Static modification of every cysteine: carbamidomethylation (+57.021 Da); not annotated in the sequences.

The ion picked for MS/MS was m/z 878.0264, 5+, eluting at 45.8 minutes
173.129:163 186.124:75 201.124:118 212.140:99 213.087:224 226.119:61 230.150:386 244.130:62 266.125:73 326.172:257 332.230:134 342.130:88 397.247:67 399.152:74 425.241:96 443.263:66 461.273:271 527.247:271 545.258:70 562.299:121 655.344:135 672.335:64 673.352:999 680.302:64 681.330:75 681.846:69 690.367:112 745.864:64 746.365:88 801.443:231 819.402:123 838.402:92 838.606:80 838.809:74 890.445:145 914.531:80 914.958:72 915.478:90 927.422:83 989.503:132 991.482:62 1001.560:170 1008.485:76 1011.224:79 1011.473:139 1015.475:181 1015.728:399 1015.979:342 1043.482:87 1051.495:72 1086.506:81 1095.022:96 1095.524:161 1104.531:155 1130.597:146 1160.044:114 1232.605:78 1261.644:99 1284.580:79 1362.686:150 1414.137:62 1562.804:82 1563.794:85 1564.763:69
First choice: VTKPDLVHQEAVDKEESYESSGEHESLTMESLKPDEGKK (90%)
Theoretical neutral mass: 4385.0857 Da
Explained intensity: 51%
Bond coverage: 16 of 38
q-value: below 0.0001
From protein: Microtubule-associated protein 2 (Map2, P20357)
Observed mass: 4385.096 Da
Stretches of unproven order: V1-T2, K3-E16, S17-E19, G22-E23, H24-E25, S26-L27, P34-D35, G37-K39
Marked peaks:
673.352	y6
461.273	y4
527.247	int PDEGK
326.172	int PDL
801.443	y7
1001.560	y9
173.129	a2
1095.524	y20(2+) M+1
1362.686	y12
1130.597	y10
655.344	y6-H2O
332.230	y3
562.299	int PDLVH
201.124	b2
1261.644	y11
425.241	int PDLV
1095.022	y20(2+)
342.130	int PDE
1562.804	y14
1086.506	y20-NH3(2+)
914.531	y8
1284.580	y23(2+)
399.152	int PDEG
914.958	y16(2+)
1051.495	y19(2+)
681.846	y12(2+)
443.263	y4-H2O
672.335	y18(3+)

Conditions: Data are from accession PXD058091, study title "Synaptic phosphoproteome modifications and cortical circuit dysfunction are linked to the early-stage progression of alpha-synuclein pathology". The material is from Mus musculus. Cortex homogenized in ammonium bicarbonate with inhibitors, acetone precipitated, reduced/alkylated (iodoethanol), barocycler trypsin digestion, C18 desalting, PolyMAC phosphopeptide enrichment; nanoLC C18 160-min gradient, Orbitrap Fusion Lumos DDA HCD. Conditions of this sample: strain: C57; material: sensorimotor cortex homogenate; treatment: alpha-synuclein preformed fibrils; time: 3 months post-injection; extract: phosphopeptide enrichment (PolyMAC). The protease used was trypsin. Instrument = Orbitrap Fusion Lumos; fragmentation = HCD.